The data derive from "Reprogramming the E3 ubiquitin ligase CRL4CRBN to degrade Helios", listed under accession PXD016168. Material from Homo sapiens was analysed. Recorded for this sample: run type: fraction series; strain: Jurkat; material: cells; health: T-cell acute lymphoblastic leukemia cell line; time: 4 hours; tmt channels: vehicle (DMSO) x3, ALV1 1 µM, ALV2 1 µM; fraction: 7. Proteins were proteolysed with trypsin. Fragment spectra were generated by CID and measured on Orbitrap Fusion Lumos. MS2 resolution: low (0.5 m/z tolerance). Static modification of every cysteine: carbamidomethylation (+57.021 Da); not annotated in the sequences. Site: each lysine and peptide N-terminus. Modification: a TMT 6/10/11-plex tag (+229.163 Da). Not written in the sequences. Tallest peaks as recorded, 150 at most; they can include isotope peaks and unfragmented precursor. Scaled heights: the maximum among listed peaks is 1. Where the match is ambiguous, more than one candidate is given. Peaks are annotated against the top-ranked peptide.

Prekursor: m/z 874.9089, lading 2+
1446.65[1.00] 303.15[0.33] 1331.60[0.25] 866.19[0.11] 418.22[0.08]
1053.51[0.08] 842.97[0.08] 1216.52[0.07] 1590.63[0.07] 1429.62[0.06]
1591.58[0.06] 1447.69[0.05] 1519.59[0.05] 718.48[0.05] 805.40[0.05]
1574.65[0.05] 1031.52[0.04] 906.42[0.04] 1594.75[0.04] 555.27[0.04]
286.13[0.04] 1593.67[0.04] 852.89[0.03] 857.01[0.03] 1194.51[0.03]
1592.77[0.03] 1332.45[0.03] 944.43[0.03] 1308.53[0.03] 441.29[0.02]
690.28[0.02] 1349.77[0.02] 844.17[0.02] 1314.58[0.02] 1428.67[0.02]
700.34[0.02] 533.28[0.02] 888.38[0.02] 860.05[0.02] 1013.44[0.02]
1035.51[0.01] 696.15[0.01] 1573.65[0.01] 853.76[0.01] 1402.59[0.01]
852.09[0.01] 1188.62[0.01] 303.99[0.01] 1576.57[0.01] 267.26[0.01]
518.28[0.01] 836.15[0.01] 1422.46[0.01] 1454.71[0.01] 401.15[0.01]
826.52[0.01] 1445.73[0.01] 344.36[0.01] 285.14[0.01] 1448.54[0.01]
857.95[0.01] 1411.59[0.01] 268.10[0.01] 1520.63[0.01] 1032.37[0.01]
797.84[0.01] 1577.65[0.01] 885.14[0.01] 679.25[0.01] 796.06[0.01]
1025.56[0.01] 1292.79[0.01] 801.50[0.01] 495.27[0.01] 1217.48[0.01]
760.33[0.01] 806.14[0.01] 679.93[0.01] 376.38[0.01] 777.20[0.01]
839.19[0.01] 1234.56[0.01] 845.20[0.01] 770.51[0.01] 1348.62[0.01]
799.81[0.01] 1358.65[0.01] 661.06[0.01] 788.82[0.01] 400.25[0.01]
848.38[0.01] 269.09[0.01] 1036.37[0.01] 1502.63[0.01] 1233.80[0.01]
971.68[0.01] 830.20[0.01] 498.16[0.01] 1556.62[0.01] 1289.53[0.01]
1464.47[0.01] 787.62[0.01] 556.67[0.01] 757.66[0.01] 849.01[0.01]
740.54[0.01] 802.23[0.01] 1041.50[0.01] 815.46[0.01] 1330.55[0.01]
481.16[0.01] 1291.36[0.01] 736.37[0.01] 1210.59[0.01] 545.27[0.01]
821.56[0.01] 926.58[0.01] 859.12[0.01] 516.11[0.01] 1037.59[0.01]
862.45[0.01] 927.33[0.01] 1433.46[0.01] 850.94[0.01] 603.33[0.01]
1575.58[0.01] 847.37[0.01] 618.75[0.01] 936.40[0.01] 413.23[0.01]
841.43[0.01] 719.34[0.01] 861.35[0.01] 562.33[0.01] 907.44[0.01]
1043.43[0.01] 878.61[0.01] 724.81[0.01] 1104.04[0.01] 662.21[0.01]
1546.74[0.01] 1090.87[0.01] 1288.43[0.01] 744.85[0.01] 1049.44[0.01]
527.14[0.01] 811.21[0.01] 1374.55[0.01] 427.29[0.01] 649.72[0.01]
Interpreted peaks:
- y2 +QR, 303.15
- y3 +D, 418.22
- y7, 944.43
- y8 +S, 1031.52
- y9 +Y, 1194.51
- y10 +N, 1308.53
- b2 +PN, 441.29
- b3 +N, 555.27
- b4 +Y, 718.48
- b5 +S, 805.40
- b6 +T, 906.42
- b7 +F, 1053.51
- b8 +Y, 1216.52
- b9 +D, 1331.60
- b10 +D, 1446.65
- b11 +Q, 1574.65
- y2-NH3, 286.13
- b9-NH3, 1314.58
- b10-H2O, 1428.67
- b10-NH3, 1429.62
- a4, 690.28
- precursor-H2O++, 866.19
- b4 iso1, 719.34
- b6 iso1, 907.44
- y8 iso1, 1032.37
- b8 iso1, 1217.48
- b9 iso1, 1332.45
- b10 iso1, 1447.69
- b11 iso1, 1575.58
ID: PNNYSTFYDDQR
Match confidence: 99%
Chemical formula: C74[13C]4H110N19[15N]O26
Mass error: +1.6 ppm
Explained intensity: 68%
Protein's organism: Homo sapiens
Precursor neutral mass: 1747.803 Da
Order not fixed by the main ion series: P1-N2